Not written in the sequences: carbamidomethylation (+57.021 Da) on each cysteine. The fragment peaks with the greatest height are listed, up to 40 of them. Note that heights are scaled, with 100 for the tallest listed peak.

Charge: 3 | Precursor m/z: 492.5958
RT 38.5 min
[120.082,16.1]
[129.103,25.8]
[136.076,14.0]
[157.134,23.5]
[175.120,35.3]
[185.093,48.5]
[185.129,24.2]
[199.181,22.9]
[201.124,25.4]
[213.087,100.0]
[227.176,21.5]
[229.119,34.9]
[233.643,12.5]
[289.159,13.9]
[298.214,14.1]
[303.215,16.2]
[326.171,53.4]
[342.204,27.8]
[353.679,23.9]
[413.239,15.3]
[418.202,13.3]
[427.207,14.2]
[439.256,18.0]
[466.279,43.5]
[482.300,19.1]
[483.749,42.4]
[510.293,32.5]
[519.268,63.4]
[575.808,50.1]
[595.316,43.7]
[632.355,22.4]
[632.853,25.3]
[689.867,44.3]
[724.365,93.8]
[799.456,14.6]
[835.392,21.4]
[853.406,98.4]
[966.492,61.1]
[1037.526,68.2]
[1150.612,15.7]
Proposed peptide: PDLLALEEEYKR (0.99)
Precursor error: -0.8 ppm
Cleavages seen: 11 of 11
Order taken from the database: none
Peaks accounted for:
* 213.087 = b2
* 853.406 = y6
* 724.365 = y5
* 1037.526 = y8
* 519.268 = y8^2+
* 966.492 = y7
* 326.171 = b3
* 575.808 = y9^2+
* 185.093 = a2
* 689.867 = y11^2+
* 595.316 = y4
* 466.279 = y3
* 483.749 = y7^2+
* 175.120 = y1
* 229.119 = DL internal
* 510.293 = b5
* 342.204 = DLL internal
* 201.124 = DL-CO internal
* 632.853 = y10^2+ 13C
* 185.129 = LA internal
* 353.679 = y5-H2O^2+
* 157.134 = LA-CO internal
* 199.181 = LL-CO internal
* 632.355 = y10^2+
* 227.176 = LL internal
* 835.392 = y6-H2O
* 482.300 = a5
* 439.256 = b4
* 303.215 = y2
* 1150.612 = y9
* 413.239 = DLLA internal
* 427.207 = y6^2+
* 298.214 = LLA internal
* 136.076 = imm(Y)
* 289.159 = y4-H2O^2+
* 418.202 = y6-H2O^2+
* 233.643 = y3^2+

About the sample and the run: The sample was prepared from Homo sapiens. The peptide ions were fragmented by HCD.